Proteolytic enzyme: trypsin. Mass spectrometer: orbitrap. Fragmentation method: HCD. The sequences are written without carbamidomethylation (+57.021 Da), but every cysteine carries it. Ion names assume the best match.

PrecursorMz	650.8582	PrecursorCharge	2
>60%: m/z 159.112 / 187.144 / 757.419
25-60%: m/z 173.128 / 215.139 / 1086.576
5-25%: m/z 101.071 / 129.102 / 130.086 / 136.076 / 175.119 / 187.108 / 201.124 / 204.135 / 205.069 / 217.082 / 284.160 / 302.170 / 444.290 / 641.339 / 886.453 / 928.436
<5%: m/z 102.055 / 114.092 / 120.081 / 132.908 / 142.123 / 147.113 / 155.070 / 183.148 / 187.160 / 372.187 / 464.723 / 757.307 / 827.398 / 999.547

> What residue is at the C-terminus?
It is arginine (R).

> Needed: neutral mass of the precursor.
1299.702 Da, i.e. (m/z − 1.00728) × 2.

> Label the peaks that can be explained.
  187.144 a2
  757.419 y7
  1086.576 y10
  215.139 b2
  173.128 int. IS-CO
  201.124 int. IS
  302.170 b3
  444.290 y4
  217.082 int. TD
  284.160 b3-H2O
  886.453 y8
  175.119 y1
  999.547 y9

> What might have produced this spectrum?
1. TISLQ[Deamidated]PTDGLVR (99%)

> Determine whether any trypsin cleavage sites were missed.
No.

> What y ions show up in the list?
y1, y4, y7, y8, y9 and y10.

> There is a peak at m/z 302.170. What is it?
m/z 302.170 is labelled b3, which refers to the first 3 residues (TIS), charge 1+.